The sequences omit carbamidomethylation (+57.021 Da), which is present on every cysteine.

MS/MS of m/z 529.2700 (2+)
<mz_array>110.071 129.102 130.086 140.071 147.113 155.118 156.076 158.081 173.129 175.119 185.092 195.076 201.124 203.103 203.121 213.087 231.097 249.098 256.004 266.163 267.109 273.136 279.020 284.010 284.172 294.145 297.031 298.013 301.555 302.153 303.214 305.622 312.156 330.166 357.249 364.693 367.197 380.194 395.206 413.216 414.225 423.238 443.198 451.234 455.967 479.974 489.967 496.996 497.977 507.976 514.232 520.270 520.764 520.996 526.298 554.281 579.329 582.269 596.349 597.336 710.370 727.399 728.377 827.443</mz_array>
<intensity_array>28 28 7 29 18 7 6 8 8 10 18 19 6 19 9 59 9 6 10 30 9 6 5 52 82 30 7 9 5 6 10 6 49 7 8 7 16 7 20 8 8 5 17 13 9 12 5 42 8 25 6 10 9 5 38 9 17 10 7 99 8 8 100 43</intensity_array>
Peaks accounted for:
imm. H 110.071
y1-H2O 129.102
y1-NH3 130.086
y1 147.113
int TV-CO 173.129
int TV 201.124
a2 203.103
b2-H2O 213.087
b2 231.097
y2-H2O 266.163
int Q(deam)H 267.109
y2 284.172
int VMA 302.153
b3-H2O 312.156
b3 330.166
y6^2 364.693
int LQ(deam)H 380.194
y3-H2O 395.206
y3 413.216
y7^2 414.225
b4-H2O 443.198
b5-H2O 514.232
precursor-H2O^2 520.270
y4 526.298
y5 597.336
y6 728.377
y7 827.443
Top hit: ETVMALQ(deam)HK
Assignment confidence: 99%
Modified residues: deamidation on Q7
Theoretical neutral mass: 1056.5274 Da
Precursor mass error: -1.8 ppm
Matched intensity: 61%
Source protein: Cas scaffolding protein family member 4 (CASS4, Q9NQ75)
Neutral mass: 1056.525 Da

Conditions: Material from Homo sapiens was analysed. Digestion enzyme: trypsin. Spectra were acquired by HCD fragmentation.